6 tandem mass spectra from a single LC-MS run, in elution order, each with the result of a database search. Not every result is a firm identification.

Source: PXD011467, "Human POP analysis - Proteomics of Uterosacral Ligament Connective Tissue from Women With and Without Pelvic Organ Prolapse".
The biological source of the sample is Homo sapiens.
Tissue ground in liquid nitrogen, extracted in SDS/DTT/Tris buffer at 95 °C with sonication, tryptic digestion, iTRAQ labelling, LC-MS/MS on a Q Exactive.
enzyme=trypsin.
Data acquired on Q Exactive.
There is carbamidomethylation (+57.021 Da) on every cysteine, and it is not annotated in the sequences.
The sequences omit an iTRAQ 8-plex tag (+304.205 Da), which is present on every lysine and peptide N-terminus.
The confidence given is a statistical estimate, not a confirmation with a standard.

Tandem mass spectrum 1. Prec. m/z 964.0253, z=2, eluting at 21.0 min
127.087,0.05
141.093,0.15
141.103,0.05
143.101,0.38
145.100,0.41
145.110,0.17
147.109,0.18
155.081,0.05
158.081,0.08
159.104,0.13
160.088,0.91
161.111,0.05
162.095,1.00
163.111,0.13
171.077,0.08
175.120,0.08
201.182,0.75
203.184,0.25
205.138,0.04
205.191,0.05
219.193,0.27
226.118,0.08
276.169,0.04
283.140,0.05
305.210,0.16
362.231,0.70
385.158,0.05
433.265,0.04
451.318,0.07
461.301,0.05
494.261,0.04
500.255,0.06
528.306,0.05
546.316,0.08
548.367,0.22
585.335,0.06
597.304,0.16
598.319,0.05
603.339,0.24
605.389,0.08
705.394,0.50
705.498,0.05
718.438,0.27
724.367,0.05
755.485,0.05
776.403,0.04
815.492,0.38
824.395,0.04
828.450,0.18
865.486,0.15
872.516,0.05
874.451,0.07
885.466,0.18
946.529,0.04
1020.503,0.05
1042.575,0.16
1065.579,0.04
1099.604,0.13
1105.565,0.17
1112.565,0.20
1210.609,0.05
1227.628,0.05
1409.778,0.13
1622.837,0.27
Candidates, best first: {"GPSGPQGP[Oxidation]GGPP[Oxidation]GPK": "75%"}
Peaks accounted for:
127.087,0.05 <unassigned>
141.093,0.15 <unassigned>
141.103,0.05 <unassigned>
143.101,0.38 <unassigned>
145.100,0.41 <unassigned>
145.110,0.17 <unassigned>
147.109,0.18 <unassigned>
155.081,0.05 <unassigned>
158.081,0.08 <unassigned>
159.104,0.13 <unassigned>
160.088,0.91 <unassigned>
161.111,0.05 <unassigned>
162.095,1.00 <unassigned>
163.111,0.13 <unassigned>
171.077,0.08 <unassigned>
175.120,0.08 <unassigned>
201.182,0.75 <unassigned>
203.184,0.25 <unassigned>
205.138,0.04 <unassigned>
205.191,0.05 <unassigned>
219.193,0.27 <unassigned>
226.118,0.08 <unassigned>
276.169,0.04 <unassigned>
283.140,0.05 <int GPQ>
305.210,0.16 <intact tag>
362.231,0.70 <b1>
385.158,0.05 <unassigned>
433.265,0.04 <unassigned>
451.318,0.07 <y1>
461.301,0.05 <unassigned>
494.261,0.04 <unassigned>
500.255,0.06 <unassigned>
528.306,0.05 <b3-18>
546.316,0.08 <b3>
548.367,0.22 <y2>
585.335,0.06 <b4-18>
597.304,0.16 <unassigned>
598.319,0.05 <unassigned>
603.339,0.24 <b4>
605.389,0.08 <y3>
705.394,0.50 <unassigned>
705.498,0.05 <unassigned>
718.438,0.27 <y4>
724.367,0.05 <unassigned>
755.485,0.05 <unassigned>
776.403,0.04 <unassigned>
815.492,0.38 <y5>
824.395,0.04 <unassigned>
828.450,0.18 <b6>
865.486,0.15 <unassigned>
872.516,0.05 <y6>
874.451,0.07 <unassigned>
885.466,0.18 <b7>
946.529,0.04 <unassigned>
1020.503,0.05 <unassigned>
1042.575,0.16 <y8>
1065.579,0.04 <unassigned>
1099.604,0.13 <y9>
1105.565,0.17 <unassigned>
1112.565,0.20 <b10>
1210.609,0.05 <unassigned>
1227.628,0.05 <unassigned>
1409.778,0.13 <unassigned>
1622.837,0.27 <unassigned>

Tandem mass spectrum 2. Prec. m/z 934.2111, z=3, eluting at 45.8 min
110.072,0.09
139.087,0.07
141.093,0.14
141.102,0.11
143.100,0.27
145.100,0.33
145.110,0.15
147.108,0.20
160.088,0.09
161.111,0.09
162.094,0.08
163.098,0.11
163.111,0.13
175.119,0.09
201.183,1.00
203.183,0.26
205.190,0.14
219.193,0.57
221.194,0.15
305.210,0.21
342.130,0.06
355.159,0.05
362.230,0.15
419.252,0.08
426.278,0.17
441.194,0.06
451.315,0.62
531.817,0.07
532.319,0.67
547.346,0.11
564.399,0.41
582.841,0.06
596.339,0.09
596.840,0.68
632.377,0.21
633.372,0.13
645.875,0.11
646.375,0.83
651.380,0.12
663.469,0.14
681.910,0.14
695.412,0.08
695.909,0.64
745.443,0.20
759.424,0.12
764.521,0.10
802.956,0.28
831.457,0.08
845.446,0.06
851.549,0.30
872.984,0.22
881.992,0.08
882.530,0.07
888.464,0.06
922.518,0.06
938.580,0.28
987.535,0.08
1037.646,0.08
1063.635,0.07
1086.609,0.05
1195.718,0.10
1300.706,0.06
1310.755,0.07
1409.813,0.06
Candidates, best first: {"GGKPDEVVVDGTVSSTVLK via the M+1 peak": "99%"}
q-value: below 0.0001
Stretches of unproven order: P4-D5
Peaks accounted for:
110.072,0.09 <unassigned>
139.087,0.07 <unassigned>
141.093,0.14 <unassigned>
141.102,0.11 <unassigned>
143.100,0.27 <unassigned>
145.100,0.33 <unassigned>
145.110,0.15 <unassigned>
147.108,0.20 <unassigned>
160.088,0.09 <unassigned>
161.111,0.09 <unassigned>
162.094,0.08 <unassigned>
163.098,0.11 <unassigned>
163.111,0.13 <unassigned>
175.119,0.09 <unassigned>
201.183,1.00 <unassigned>
203.183,0.26 <unassigned>
205.190,0.14 <unassigned>
219.193,0.57 <unassigned>
221.194,0.15 <unassigned>
305.210,0.21 <intact tag>
342.130,0.06 <int PDE>
355.159,0.05 <unassigned>
362.230,0.15 <b1>
419.252,0.08 <b2>
426.278,0.17 <b3(2+)>
441.194,0.06 <int PDEV>
451.315,0.62 <y1>
531.817,0.07 <unassigned>
532.319,0.67 <b5(2+)>
547.346,0.11 <unassigned>
564.399,0.41 <y2>
582.841,0.06 <unassigned>
596.339,0.09 <unassigned>
596.840,0.68 <b6(2+)>
632.377,0.21 <unassigned>
633.372,0.13 <unassigned>
645.875,0.11 <unassigned>
646.375,0.83 <b7(2+)>
651.380,0.12 <unassigned>
663.469,0.14 <y3>
681.910,0.14 <unassigned>
695.412,0.08 <unassigned>
695.909,0.64 <b8(2+)>
745.443,0.20 <b9(2+)>
759.424,0.12 <unassigned>
764.521,0.10 <y4>
802.956,0.28 <b10(2+)>
831.457,0.08 <b11(2+)>
845.446,0.06 <unassigned>
851.549,0.30 <b3>
872.984,0.22 <b12-18(2+)>
881.992,0.08 <b12(2+)>
882.530,0.07 <unassigned>
888.464,0.06 <unassigned>
922.518,0.06 <b13-18(2+)>
938.580,0.28 <y6>
987.535,0.08 <unassigned>
1037.646,0.08 <y7>
1063.635,0.07 <b5>
1086.609,0.05 <unassigned>
1195.718,0.10 <y9>
1300.706,0.06 <unassigned>
1310.755,0.07 <y10>
1409.813,0.06 <y11>

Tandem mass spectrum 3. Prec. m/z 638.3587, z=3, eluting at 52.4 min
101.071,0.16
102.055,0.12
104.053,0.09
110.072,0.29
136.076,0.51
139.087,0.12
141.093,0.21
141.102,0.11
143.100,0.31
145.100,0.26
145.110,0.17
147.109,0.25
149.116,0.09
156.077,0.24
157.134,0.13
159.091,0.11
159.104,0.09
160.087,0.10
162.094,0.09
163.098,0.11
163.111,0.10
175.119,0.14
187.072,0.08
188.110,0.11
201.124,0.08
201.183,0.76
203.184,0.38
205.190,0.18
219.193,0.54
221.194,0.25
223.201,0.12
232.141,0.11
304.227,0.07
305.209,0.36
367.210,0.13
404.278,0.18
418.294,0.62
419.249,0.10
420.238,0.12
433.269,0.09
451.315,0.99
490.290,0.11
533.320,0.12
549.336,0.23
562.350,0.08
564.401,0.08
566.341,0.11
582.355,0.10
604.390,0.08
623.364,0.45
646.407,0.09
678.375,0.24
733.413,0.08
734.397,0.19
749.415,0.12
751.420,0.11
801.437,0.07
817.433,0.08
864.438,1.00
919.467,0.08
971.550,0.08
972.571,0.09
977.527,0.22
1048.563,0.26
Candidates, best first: {"LMEADIAIQGDK via the M+1 peak": "99%"}
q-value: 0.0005
Stretches of unproven order: none
Peaks accounted for:
101.071,0.16 <imm Q>
102.055,0.12 <imm E>
104.053,0.09 <imm M>
110.072,0.29 <unassigned>
136.076,0.51 <unassigned>
139.087,0.12 <unassigned>
141.093,0.21 <unassigned>
141.102,0.11 <unassigned>
143.100,0.31 <unassigned>
145.100,0.26 <unassigned>
145.110,0.17 <unassigned>
147.109,0.25 <unassigned>
149.116,0.09 <unassigned>
156.077,0.24 <unassigned>
157.134,0.13 <unassigned>
159.091,0.11 <unassigned>
159.104,0.09 <unassigned>
160.087,0.10 <unassigned>
162.094,0.09 <unassigned>
163.098,0.11 <unassigned>
163.111,0.10 <unassigned>
175.119,0.14 <unassigned>
187.072,0.08 <unassigned>
188.110,0.11 <unassigned>
201.124,0.08 <unassigned>
201.183,0.76 <unassigned>
203.184,0.38 <unassigned>
205.190,0.18 <unassigned>
219.193,0.54 <unassigned>
221.194,0.25 <unassigned>
223.201,0.12 <unassigned>
232.141,0.11 <unassigned>
304.227,0.07 <unassigned>
305.209,0.36 <intact tag>
367.210,0.13 <y4-18(2+)>
404.278,0.18 <unassigned>
418.294,0.62 <b1>
419.249,0.10 <unassigned>
420.238,0.12 <unassigned>
433.269,0.09 <unassigned>
451.315,0.99 <y1>
490.290,0.11 <unassigned>
533.320,0.12 <unassigned>
549.336,0.23 <b2>
562.350,0.08 <unassigned>
564.401,0.08 <unassigned>
566.341,0.11 <y2>
582.355,0.10 <unassigned>
604.390,0.08 <unassigned>
623.364,0.45 <y3>
646.407,0.09 <unassigned>
678.375,0.24 <b3>
733.413,0.08 <y4-18>
734.397,0.19 <y4-17>
749.415,0.12 <b4>
751.420,0.11 <y4>
801.437,0.07 <unassigned>
817.433,0.08 <unassigned>
864.438,1.00 <b5>
919.467,0.08 <unassigned>
971.550,0.08 <unassigned>
972.571,0.09 <unassigned>
977.527,0.22 <b6>
1048.563,0.26 <b7>

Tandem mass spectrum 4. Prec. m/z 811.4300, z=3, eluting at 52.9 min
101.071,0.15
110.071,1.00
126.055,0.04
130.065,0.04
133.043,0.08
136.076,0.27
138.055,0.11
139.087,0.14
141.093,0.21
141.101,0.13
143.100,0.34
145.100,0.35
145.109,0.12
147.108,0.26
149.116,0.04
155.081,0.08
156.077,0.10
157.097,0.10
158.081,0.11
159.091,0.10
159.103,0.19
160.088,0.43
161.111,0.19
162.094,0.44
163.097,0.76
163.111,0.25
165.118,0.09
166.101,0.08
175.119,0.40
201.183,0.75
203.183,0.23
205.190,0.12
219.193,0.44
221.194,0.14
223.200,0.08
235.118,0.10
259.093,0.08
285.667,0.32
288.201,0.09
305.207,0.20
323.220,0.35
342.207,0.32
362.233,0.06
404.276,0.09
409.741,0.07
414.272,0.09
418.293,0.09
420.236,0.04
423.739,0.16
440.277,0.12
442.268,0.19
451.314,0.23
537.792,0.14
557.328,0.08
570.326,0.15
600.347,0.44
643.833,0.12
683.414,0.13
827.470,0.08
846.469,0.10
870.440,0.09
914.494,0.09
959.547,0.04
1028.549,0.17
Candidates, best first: {"HQLYIDETVNSNIPTNLR via the M+1 peak": "98%"}
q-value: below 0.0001
Stretches of unproven order: E7-V9, N12-I13, P14-N16
Peaks accounted for:
101.071,0.15 <imm Q>
110.071,1.00 <imm H>
126.055,0.04 <unassigned>
130.065,0.04 <unassigned>
133.043,0.08 <unassigned>
136.076,0.27 <imm Y>
138.055,0.11 <unassigned>
139.087,0.14 <unassigned>
141.093,0.21 <unassigned>
141.101,0.13 <unassigned>
143.100,0.34 <unassigned>
145.100,0.35 <unassigned>
145.109,0.12 <unassigned>
147.108,0.26 <unassigned>
149.116,0.04 <unassigned>
155.081,0.08 <unassigned>
156.077,0.10 <unassigned>
157.097,0.10 <unassigned>
158.081,0.11 <unassigned>
159.091,0.10 <unassigned>
159.103,0.19 <unassigned>
160.088,0.43 <unassigned>
161.111,0.19 <unassigned>
162.094,0.44 <unassigned>
163.097,0.76 <unassigned>
163.111,0.25 <unassigned>
165.118,0.09 <unassigned>
166.101,0.08 <unassigned>
175.119,0.40 <y1>
201.183,0.75 <unassigned>
203.183,0.23 <unassigned>
205.190,0.12 <unassigned>
219.193,0.44 <unassigned>
221.194,0.14 <unassigned>
223.200,0.08 <unassigned>
235.118,0.10 <unassigned>
259.093,0.08 <unassigned>
285.667,0.32 <b2(2+)>
288.201,0.09 <y2>
305.207,0.20 <unassigned>
323.220,0.35 <unassigned>
342.207,0.32 <b3(2+)>
362.233,0.06 <unassigned>
404.276,0.09 <unassigned>
409.741,0.07 <unassigned>
414.272,0.09 <a1>
418.293,0.09 <unassigned>
420.236,0.04 <unassigned>
423.739,0.16 <b4(2+)>
440.277,0.12 <unassigned>
442.268,0.19 <b1>
451.314,0.23 <unassigned>
537.792,0.14 <b6(2+)>
557.328,0.08 <unassigned>
570.326,0.15 <b2>
600.347,0.44 <y5>
643.833,0.12 <b8-18(2+)>
683.414,0.13 <b3>
827.470,0.08 <y7>
846.469,0.10 <b4>
870.440,0.09 <unassigned>
914.494,0.09 <y8>
959.547,0.04 <b5>
1028.549,0.17 <y9>

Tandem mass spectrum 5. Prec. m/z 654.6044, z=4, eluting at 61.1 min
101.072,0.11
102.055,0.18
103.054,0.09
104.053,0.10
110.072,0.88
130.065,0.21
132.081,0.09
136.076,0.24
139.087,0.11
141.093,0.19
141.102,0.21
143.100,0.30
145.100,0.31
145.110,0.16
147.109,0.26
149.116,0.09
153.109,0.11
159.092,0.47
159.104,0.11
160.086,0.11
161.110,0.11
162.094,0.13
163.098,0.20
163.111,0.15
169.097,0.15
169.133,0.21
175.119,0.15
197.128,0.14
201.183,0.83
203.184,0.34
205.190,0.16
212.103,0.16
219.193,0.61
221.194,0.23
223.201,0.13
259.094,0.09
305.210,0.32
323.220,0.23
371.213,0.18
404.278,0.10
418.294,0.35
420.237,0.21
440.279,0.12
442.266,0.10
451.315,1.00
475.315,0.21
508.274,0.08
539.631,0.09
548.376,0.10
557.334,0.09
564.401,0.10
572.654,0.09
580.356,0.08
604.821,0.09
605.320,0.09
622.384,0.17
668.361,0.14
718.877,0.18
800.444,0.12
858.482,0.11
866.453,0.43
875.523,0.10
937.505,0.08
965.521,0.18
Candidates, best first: {"LGFEDVIAEPVTTHSFDK via the M+2 peak": "99%"}
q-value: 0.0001
Stretches of unproven order: E4-D5, I7-E9, P10-T13, S15-D17
Peaks accounted for:
101.072,0.11 <unassigned>
102.055,0.18 <imm E>
103.054,0.09 <unassigned>
104.053,0.10 <unassigned>
110.072,0.88 <imm H>
130.065,0.21 <unassigned>
132.081,0.09 <unassigned>
136.076,0.24 <unassigned>
139.087,0.11 <unassigned>
141.093,0.19 <unassigned>
141.102,0.21 <unassigned>
143.100,0.30 <unassigned>
145.100,0.31 <unassigned>
145.110,0.16 <unassigned>
147.109,0.26 <unassigned>
149.116,0.09 <unassigned>
153.109,0.11 <unassigned>
159.092,0.47 <unassigned>
159.104,0.11 <unassigned>
160.086,0.11 <unassigned>
161.110,0.11 <unassigned>
162.094,0.13 <unassigned>
163.098,0.20 <unassigned>
163.111,0.15 <unassigned>
169.097,0.15 <unassigned>
169.133,0.21 <unassigned>
175.119,0.15 <unassigned>
197.128,0.14 <unassigned>
201.183,0.83 <unassigned>
203.184,0.34 <unassigned>
205.190,0.16 <unassigned>
212.103,0.16 <unassigned>
219.193,0.61 <unassigned>
221.194,0.23 <unassigned>
223.201,0.13 <unassigned>
259.094,0.09 <unassigned>
305.210,0.32 <intact tag>
323.220,0.23 <unassigned>
371.213,0.18 <unassigned>
404.278,0.10 <unassigned>
418.294,0.35 <b1>
420.237,0.21 <unassigned>
440.279,0.12 <unassigned>
442.266,0.10 <unassigned>
451.315,1.00 <y1>
475.315,0.21 <b2>
508.274,0.08 <unassigned>
539.631,0.09 <unassigned>
548.376,0.10 <unassigned>
557.334,0.09 <unassigned>
564.401,0.10 <unassigned>
572.654,0.09 <unassigned>
580.356,0.08 <unassigned>
604.821,0.09 <unassigned>
605.320,0.09 <unassigned>
622.384,0.17 <b3>
668.361,0.14 <y9(2+)>
718.877,0.18 <unassigned>
800.444,0.12 <y4>
858.482,0.11 <unassigned>
866.453,0.43 <b5>
875.523,0.10 <unassigned>
937.505,0.08 <y5>
965.521,0.18 <b6>

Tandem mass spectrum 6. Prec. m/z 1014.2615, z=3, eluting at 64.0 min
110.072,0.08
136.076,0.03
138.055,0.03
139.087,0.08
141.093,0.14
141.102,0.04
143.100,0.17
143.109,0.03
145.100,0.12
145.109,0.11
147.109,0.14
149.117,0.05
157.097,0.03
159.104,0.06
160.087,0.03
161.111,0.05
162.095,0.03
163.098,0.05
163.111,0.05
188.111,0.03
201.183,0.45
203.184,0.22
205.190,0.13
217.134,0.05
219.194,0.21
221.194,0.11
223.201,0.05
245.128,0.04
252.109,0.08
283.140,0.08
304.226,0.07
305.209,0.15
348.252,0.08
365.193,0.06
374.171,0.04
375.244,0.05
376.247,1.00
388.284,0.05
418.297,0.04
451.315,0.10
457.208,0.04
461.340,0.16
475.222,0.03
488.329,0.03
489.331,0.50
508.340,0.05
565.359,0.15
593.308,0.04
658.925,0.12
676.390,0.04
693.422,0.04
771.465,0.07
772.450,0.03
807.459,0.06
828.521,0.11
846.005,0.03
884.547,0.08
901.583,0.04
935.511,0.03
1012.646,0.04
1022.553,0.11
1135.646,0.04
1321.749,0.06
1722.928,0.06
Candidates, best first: {"ALPGQLKPFETLLSQNQGGK via the M+2 peak": "99%"}
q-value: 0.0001
Stretches of unproven order: P3-Q5, P8-L12
Peaks accounted for:
110.072,0.08 <unassigned>
136.076,0.03 <unassigned>
138.055,0.03 <unassigned>
139.087,0.08 <unassigned>
141.093,0.14 <unassigned>
141.102,0.04 <unassigned>
143.100,0.17 <unassigned>
143.109,0.03 <unassigned>
145.100,0.12 <unassigned>
145.109,0.11 <unassigned>
147.109,0.14 <unassigned>
149.117,0.05 <unassigned>
157.097,0.03 <unassigned>
159.104,0.06 <unassigned>
160.087,0.03 <unassigned>
161.111,0.05 <unassigned>
162.095,0.03 <unassigned>
163.098,0.05 <unassigned>
163.111,0.05 <unassigned>
188.111,0.03 <unassigned>
201.183,0.45 <unassigned>
203.184,0.22 <unassigned>
205.190,0.13 <unassigned>
217.134,0.05 <int PF-28>
219.194,0.21 <unassigned>
221.194,0.11 <unassigned>
223.201,0.05 <unassigned>
245.128,0.04 <int PF>
252.109,0.08 <unassigned>
283.140,0.08 <int PGQ>
304.226,0.07 <unassigned>
305.209,0.15 <intact tag>
348.252,0.08 <a1>
365.193,0.06 <unassigned>
374.171,0.04 <int PFE>
375.244,0.05 <unassigned>
376.247,1.00 <b1>
388.284,0.05 <unassigned>
418.297,0.04 <unassigned>
451.315,0.10 <y1>
457.208,0.04 <unassigned>
461.340,0.16 <a2>
475.222,0.03 <unassigned>
488.329,0.03 <unassigned>
489.331,0.50 <b2>
508.340,0.05 <y2>
565.359,0.15 <y3>
593.308,0.04 <unassigned>
658.925,0.12 <b7(2+)>
676.390,0.04 <y4-17>
693.422,0.04 <y4>
771.465,0.07 <b5>
772.450,0.03 <unassigned>
807.459,0.06 <y5>
828.521,0.11 <int PGQLK>
846.005,0.03 <unassigned>
884.547,0.08 <b6>
901.583,0.04 <unassigned>
935.511,0.03 <y6>
1012.646,0.04 <unassigned>
1022.553,0.11 <y7>
1135.646,0.04 <y8>
1321.749,0.06 <unassigned>
1722.928,0.06 <y13>